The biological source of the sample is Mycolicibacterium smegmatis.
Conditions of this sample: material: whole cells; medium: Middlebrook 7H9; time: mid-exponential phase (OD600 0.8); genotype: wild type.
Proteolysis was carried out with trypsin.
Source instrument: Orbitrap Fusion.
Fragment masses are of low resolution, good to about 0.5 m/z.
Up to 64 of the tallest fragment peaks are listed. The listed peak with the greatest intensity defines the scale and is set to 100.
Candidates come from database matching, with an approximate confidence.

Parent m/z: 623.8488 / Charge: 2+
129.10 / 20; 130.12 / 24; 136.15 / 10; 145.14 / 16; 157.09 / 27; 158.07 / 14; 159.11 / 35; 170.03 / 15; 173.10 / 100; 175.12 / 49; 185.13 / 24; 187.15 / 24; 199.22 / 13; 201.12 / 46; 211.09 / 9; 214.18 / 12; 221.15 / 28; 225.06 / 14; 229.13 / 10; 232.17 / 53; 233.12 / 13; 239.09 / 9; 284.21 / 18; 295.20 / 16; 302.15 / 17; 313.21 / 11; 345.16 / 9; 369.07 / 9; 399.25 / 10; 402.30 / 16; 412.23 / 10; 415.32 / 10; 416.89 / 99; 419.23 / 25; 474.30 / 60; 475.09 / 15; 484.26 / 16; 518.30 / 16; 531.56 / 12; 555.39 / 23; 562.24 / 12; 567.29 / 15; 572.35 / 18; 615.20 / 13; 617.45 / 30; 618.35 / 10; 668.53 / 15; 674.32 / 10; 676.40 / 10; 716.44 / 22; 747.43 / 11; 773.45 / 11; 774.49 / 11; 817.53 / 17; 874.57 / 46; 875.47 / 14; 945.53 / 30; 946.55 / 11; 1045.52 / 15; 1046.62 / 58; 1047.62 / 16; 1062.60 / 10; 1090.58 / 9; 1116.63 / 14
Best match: IADDFLAGLRR
Reliability: very high, 99%
Chemical formula: C55H91N17O16
Calculated monoisotopic mass: 1245.6830 Da
Share of listed intensity explained: 28%
Cleavages seen: 7 of 10
Stretches of unproven order: A7-R10
Ion assignments: 157.09 -> a2 or y1-H2O, 175.12 -> y1, 185.13 -> b2, 313.21 -> y2-H2O, 415.32 -> b4, 416.89 -> y7 2+, 474.30 -> y8 2+, 484.26 -> y4-NH3, 562.24 -> b5, 567.29 -> y10 2+, 572.35 -> y5, 1045.52 -> y9-NH3, 1062.60 -> y9, 1116.63 -> y10-NH3